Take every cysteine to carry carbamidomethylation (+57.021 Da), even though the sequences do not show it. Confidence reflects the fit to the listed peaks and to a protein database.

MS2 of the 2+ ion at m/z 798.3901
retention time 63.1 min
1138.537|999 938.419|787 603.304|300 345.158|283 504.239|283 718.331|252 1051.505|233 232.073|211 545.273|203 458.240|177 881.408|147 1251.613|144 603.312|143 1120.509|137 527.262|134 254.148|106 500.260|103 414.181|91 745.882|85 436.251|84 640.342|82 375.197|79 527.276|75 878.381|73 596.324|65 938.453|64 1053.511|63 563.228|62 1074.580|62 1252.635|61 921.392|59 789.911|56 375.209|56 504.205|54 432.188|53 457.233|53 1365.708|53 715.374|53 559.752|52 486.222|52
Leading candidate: ACLISLGYDVENNK
Estimated probability: 0.99
Share of listed intensity explained: 73%; Backbone bonds with an ion: 10 of 13; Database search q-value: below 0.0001; Measured neutral mass: 1594.766 Da; Order not shown by the fragments: A1-C2, N12-K14
Ion assignments:
ion	m/z
b2	232.073
b3	345.158
y3	375.197
b4	458.240
y4-H2O	486.222
y4	504.239
b5-H2O	527.262
b5	545.273
y5	603.312
b6-H2O	640.342
b7	715.374
y6	718.331
y7	881.408
y8-NH3	921.392
y8	938.419
y9	1051.505
y10-H2O	1120.509
y10	1138.537
y11	1251.613

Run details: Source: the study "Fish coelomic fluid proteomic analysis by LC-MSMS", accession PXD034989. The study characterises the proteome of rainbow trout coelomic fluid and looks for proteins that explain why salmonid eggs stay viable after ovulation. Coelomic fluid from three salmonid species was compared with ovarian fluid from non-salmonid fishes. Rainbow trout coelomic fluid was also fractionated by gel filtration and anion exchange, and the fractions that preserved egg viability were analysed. Enzyme used for proteolysis: trypsin. Tandem mass spectra were obtained on timsTOF Pro.